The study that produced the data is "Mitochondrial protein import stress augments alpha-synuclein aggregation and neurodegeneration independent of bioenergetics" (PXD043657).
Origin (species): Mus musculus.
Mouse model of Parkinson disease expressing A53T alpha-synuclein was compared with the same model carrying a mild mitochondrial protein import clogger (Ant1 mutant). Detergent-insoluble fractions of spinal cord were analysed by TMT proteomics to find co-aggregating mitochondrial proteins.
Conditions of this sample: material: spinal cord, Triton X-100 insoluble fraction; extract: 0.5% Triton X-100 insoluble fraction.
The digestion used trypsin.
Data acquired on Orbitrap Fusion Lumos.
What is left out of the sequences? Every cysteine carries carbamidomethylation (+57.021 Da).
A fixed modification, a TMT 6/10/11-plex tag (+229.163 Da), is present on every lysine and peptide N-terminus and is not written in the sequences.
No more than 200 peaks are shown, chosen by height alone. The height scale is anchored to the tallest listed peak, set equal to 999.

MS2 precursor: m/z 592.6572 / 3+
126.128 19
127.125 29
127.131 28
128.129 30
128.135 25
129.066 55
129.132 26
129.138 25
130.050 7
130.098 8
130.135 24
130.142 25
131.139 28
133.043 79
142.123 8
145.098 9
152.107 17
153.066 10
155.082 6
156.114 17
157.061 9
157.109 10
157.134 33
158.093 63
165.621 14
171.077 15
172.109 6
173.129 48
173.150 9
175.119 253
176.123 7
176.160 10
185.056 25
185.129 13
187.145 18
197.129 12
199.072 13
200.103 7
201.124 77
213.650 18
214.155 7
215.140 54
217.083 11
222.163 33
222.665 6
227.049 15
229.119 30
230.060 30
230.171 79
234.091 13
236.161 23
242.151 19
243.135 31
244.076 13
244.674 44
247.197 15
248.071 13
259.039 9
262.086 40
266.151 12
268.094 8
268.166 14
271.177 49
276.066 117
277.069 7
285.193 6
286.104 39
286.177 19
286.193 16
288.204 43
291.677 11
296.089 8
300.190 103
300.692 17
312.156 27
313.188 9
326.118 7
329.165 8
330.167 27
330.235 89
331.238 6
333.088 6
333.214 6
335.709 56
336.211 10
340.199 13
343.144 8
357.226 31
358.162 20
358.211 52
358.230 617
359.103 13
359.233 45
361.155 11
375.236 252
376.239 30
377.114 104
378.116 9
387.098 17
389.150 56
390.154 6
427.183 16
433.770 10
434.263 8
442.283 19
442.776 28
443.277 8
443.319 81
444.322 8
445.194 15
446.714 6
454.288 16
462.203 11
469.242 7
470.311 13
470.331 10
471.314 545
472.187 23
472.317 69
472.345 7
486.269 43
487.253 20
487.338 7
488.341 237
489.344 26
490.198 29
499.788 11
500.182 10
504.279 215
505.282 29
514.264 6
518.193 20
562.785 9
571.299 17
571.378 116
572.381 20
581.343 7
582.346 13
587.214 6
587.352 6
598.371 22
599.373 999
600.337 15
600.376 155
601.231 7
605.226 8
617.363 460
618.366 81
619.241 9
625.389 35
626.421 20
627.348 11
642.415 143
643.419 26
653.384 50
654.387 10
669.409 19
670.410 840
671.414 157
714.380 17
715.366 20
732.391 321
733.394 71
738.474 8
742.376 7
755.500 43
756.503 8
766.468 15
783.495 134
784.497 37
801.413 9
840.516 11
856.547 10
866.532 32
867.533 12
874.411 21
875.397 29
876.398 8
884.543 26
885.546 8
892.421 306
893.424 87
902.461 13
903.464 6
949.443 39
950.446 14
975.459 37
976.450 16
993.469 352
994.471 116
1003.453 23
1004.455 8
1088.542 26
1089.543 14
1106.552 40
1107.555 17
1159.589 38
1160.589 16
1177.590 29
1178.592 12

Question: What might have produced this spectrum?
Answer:
* QLQALTCDLESLR, probability 99%

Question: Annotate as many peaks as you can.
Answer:
599.37,b3
670.41,b4
358.23,b1
471.31,b2
617.36,y5
993.47,y8
732.39,y6
892.42,y7
175.12,y1
375.24,y3
504.28,y4
671.41,b4 iso1
600.38,b3 iso1
642.42,a4
783.50,b5
276.07,CD internal
571.38,a3
994.47,y8 iso1
377.11,TCD internal
330.24,a1
893.42,y7 iso1
618.37,y5 iso1
443.32,a2
133.04,immonium C(cam)
230.17,cleaved tag
201.12,SL internal
733.39,y6 iso1
472.32,b2 iso1
158.09,y1-NH3
389.15,CDL internal
215.14,LT internal
358.21,y3-NH3
653.38,b4-NH3
271.18,y2-NH3
173.13,SL-CO internal
359.23,b1 iso1
288.20,y2
755.50,a5
486.27,y4-H2O
1106.55,y9
262.09,TC internal
975.46,y8-H2O
784.50,b5 iso1
157.13,AL-CO internal
866.53,b6-H2O
357.23,y3-H2O
243.14,LE internal
128.13,reporter ion
376.24,y3 iso1
229.12,DL internal
127.13,reporter ion
505.28,y4 iso1
490.20,LTCD internal
1177.59,y10
875.40,y7-NH3
127.13,reporter ion
131.14,reporter ion
312.16,LES-H2O internal
330.17,LES internal
884.54,b6
129.13,reporter ion
1088.54,y9-H2O
643.42,a4 iso1
129.14,reporter ion
130.14,reporter ion
128.14,reporter ion
130.14,reporter ion
874.41,y7-H2O
358.16,DLE internal
518.19,CDLE internal
487.25,y4-NH3
572.38,a3 iso1
715.37,y6-NH3
242.15,LQ internal
286.18,ALT internal
126.13,reporter ion
187.15,LT-CO internal
1107.56,y9 iso1
714.38,y6-H2O
454.29,b2-NH3
976.45,y8-NH3
445.19,DLES internal
600.34,y5-NH3
766.47,b5-NH3
268.17,ALT-H2O internal
1089.54,y9-H2O iso1
185.13,AL internal
359.10,TCD-H2O internal
582.35,b3-NH3
244.08,TC-H2O internal
248.07,CD-CO internal
199.07,ES-H2O internal
234.09,TC-CO internal
867.53,b6-H2O iso1
1178.59,y10 iso1
197.13,LT-H2O internal
217.08,ES internal
157.11,y1-H2O
654.39,b4-NH3 iso1
856.55,a6
378.12,TCD internal iso1
313.19,LQA internal
756.50,a5 iso1
444.32,a2 iso1
876.40,y7-NH3 iso1
885.55,b6 iso1
200.10,QA internal
277.07,CD internal iso1
176.12,y1 iso1
214.16,LQ-CO internal
390.15,CDL internal iso1
446.71,y7++
331.24,a1 iso1
172.11,QA-CO internal

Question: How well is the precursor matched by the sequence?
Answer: Compared with the calculated m/z (592.6556), the error amounts to +2.7 ppm.

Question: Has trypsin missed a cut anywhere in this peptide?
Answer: It has none.

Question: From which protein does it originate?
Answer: Glial fibrillary acidic protein (Gfap, P03995), residues 285 to 297.

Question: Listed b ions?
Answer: b1, b2, b3, b4, b5 and b6.